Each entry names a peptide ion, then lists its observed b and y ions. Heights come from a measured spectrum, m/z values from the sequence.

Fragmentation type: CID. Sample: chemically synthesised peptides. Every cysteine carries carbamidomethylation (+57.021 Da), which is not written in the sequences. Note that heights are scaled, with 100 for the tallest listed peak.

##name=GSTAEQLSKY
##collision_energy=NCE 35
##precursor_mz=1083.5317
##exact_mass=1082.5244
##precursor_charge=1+
310.176|3.1% y2
317.146|1.0% b4
397.208|14.0% y3
446.188|10.5% b5
510.292|35.1% y4
574.247|29.5% b6
638.351|38.3% y5
687.331|100.0% b7
767.393|19.7% y6
774.363|90.0% b8
838.430|17.7% y7
902.458|45.5% b9
939.478|24.9% y8
1026.510|2.8% y9

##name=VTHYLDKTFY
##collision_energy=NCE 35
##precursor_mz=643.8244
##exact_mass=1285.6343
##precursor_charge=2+
182.081|1.3% y1
201.123|1.0% b2
307.668|0.1% b5^2
329.150|14.9% y2
337.163|0.1% y5^2
338.182|15.1% b3
393.705|0.7% y6^2
429.229|3.9% b7^2
430.197|5.8% y3
475.237|0.8% y7^2
479.753|8.2% b8^2
501.246|15.4% b4
543.766|100.0% y8^2
553.287|73.6% b9^2
558.292|7.7% y4
594.290|19.0% y9^2
614.330|15.3% b5
673.319|12.9% y5
729.357|14.0% b6
786.403|25.0% y6
857.452|13.8% b7
949.467|30.4% y7
958.499|16.6% b8
1086.526|4.7% y8
1105.568|11.2% b9
1187.573|0.3% y9

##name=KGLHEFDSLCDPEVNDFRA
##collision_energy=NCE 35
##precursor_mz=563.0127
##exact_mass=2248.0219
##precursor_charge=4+
186.124|0.2% b2
189.108|0.2% b5^3
197.116|0.4% y3^2
238.131|0.1% b6^3
246.156|1.2% y2
254.629|0.3% y4^2
276.473|1.1% b7^3
283.158|0.2% b5^2
299.208|0.5% b3
305.484|0.6% b8^3
311.651|4.2% y5^2
343.178|1.4% b9^3
356.692|0.5% b6^2
361.185|11.5% y6^2
393.224|9.0% y3
396.522|0.5% b10^3
414.206|0.9% b7^2
425.706|0.6% y7^2
436.267|0.9% b4
457.722|2.9% b8^2
467.215|5.3% b12^3
508.251|9.9% y4
514.264|6.4% b9^2
531.746|2.5% y9^2
565.309|0.2% b5
594.279|6.4% b10^2
611.761|0.8% y10^2
619.609|0.2% b16^3
622.294|43.4% y5
651.793|29.0% b11^2
668.304|0.8% y11^2
668.632|1.7% b17^3
700.319|5.2% b12^2
707.650|0.6% y18^3
711.820|0.3% y12^2
712.378|1.0% b6
721.363|21.5% y6
764.840|100.0% b13^2
769.333|0.6% y13^2
814.375|14.9% b14^2
827.405|1.1% b7
850.405|1.3% y7
871.396|0.9% b15^2
907.388|0.3% y15^2
914.437|0.5% b8
928.910|0.7% b16^2
947.458|1.6% y8
975.918|0.1% y16^2
1002.444|0.1% b17^2
1027.521|0.8% b9
1032.460|0.1% y17^2
1062.485|0.3% y9
1080.494|0.1% b18^2
1187.551|0.1% b10
1222.516|0.1% y10
1302.578|0.4% b11
1399.631|0.1% b12

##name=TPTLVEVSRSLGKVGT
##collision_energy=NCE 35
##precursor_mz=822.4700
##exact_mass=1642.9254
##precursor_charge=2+
276.155|0.5% y3
300.155|1.6% b3
404.250|3.5% y4
409.248|0.3% y8^2
413.239|5.2% b4
452.764|0.2% y9^2
461.272|8.5% y5
492.280|0.5% b9^2
502.298|0.7% y10^2
512.308|5.2% b5
535.796|2.8% b10^2
574.356|2.6% y6
592.338|2.0% b11^2
616.354|2.5% y12^2
620.848|2.8% b12^2
641.350|8.6% b6
661.388|5.2% y7
672.896|4.6% y13^2
684.896|38.2% b13^2
723.420|12.6% y14^2
734.430|100.0% b14^2
740.419|10.1% b7
762.941|49.3% b15^2
771.946|15.2% y15^2
817.489|0.5% y8
827.451|2.0% b8
904.521|15.3% y9
983.552|10.1% b9
1003.589|14.1% y10
1070.584|9.1% b10
1132.632|24.1% y11
1183.668|32.7% b11
1231.700|11.6% y12
1240.690|18.7% b12
1344.785|2.7% y13
1368.785|4.2% b13
1445.832|2.2% y14
1467.853|0.1% b14

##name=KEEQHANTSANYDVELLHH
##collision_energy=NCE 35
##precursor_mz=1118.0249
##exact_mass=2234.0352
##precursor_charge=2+
387.187|0.7% b3
406.220|1.7% y3
513.236|0.1% b9^2
515.246|1.0% b4
519.304|4.5% y4
570.278|0.4% y9^2
648.346|4.3% y5
649.312|1.3% y11^2
652.305|7.3% b5
687.308|0.7% b12^2
699.836|0.1% y12^2
723.342|8.7% b6
744.821|0.8% b13^2
747.415|17.2% y6
792.376|1.6% y14^2
794.355|1.4% b14^2
837.385|5.4% b7
858.877|5.7% b15^2
860.906|1.2% y15^2
862.442|6.1% y7
915.419|13.8% b16^2
924.935|1.7% y16^2
938.433|5.6% b8
971.961|28.1% b17^2
989.456|8.1% y17^2
1025.465|7.9% b9
1025.505|7.9% y8
1040.490|100.0% b18^2
1053.977|10.1% y18^2
1096.502|8.8% b10
1139.548|4.7% y9
1210.545|9.0% b11
1210.585|9.0% y10
1297.617|8.9% y11
1373.608|4.7% b12
1398.665|6.8% y12
1488.635|20.0% b13
1512.708|10.2% y13
1583.745|9.3% y14
1587.703|5.8% b14
1716.746|6.3% b15
1720.804|5.1% y15
1829.830|5.3% b16
1848.862|0.4% y16
1942.914|16.0% b17
1977.905|0.2% y17

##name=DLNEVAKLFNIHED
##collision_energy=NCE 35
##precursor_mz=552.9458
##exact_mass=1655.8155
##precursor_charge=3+
229.118|5.8% b2
257.119|0.1% y4^2
263.087|0.5% y2
314.140|0.6% y5^2
343.161|3.7% b3
385.706|1.0% b7^2
387.674|2.2% y6^2
400.146|2.9% y3
442.248|1.4% b8^2
444.217|2.0% y7^2
472.204|4.9% b4
508.264|8.6% y8^2
513.230|4.1% y4
515.782|2.7% b9^2
543.783|23.2% y9^2
571.272|2.0% b5
572.803|1.0% b10^2
593.317|29.2% y10^2
627.273|10.0% y5
629.346|1.1% b11^2
642.309|2.0% b6
657.838|14.4% y11^2
697.875|2.9% b12^2
714.859|100.0% y12^2
762.396|1.9% b13^2
770.404|2.4% b7
774.342|6.3% y6
883.488|2.4% b8
887.426|2.1% y7
1015.521|0.1% y8
1030.557|0.4% b9
1086.558|0.2% y9
1144.600|0.1% b10
1185.626|0.1% y10
1257.684|0.2% b11